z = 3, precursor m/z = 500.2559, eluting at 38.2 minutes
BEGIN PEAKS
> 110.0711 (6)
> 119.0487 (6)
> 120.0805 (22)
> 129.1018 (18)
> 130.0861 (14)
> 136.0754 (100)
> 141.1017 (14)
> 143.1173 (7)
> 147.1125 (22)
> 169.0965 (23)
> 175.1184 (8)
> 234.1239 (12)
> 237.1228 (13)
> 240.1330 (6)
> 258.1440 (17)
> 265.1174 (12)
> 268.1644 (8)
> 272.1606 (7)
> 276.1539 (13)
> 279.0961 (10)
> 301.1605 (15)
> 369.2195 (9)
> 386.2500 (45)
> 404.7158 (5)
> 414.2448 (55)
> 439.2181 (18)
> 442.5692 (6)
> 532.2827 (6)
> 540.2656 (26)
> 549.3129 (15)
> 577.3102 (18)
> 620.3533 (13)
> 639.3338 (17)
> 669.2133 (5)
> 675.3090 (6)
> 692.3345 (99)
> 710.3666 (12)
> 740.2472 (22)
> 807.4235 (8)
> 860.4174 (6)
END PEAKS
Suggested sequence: RSGIYDPAVTYEK
Probability correct: 0.99
PTMs: none | Error: -0.3 ppm | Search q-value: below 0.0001 | Source protein: DUF4398 domain-containing protein (HMPREF9195_01441, A0AA87NM54) | Location: 220-232
Annotation:
BEGIN PEAKS
> 110.0711 (6) [?]
> 119.0487 (6) [?]
> 120.0805 (22) [?]
> 129.1018 (18) [y1-H2O]
> 130.0861 (14) [y1-NH3]
> 136.0754 (100) [Imm-Y]
> 141.1017 (14) [int PA-CO]
> 143.1173 (7) [?]
> 147.1125 (22) [y1]
> 169.0965 (23) [int PA]
> 175.1184 (8) [?]
> 234.1239 (12) [?]
> 237.1228 (13) [int TY-CO]
> 240.1330 (6) [?]
> 258.1440 (17) [y2-H2O]
> 265.1174 (12) [int TY]
> 268.1644 (8) [int PAV]
> 272.1606 (7) [int AVT]
> 276.1539 (13) [y2]
> 279.0961 (10) [int YD]
> 301.1605 (15) [b3]
> 369.2195 (9) [?]
> 386.2500 (45) [a4]
> 404.7158 (5) [?]
> 414.2448 (55) [b4]
> 439.2181 (18) [y3]
> 442.5692 (6) [?]
> 532.2827 (6) [?]
> 540.2656 (26) [y4]
> 549.3129 (15) [a5]
> 577.3102 (18) [b5]
> 620.3533 (13) [?]
> 639.3338 (17) [y5]
> 669.2133 (5) [?]
> 675.3090 (6) [b6-NH3]
> 692.3345 (99) [b6]
> 710.3666 (12) [y6]
> 740.2472 (22) [?]
> 807.4235 (8) [y7]
> 860.4174 (6) [b8]
END PEAKS

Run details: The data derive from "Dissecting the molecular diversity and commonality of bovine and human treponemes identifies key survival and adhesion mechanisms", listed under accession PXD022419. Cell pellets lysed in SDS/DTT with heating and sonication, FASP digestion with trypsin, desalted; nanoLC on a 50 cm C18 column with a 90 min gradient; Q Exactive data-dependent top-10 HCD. Conditions of this sample: material: cell pellet. Proteolysis was carried out with trypsin. Source instrument: Q Exactive.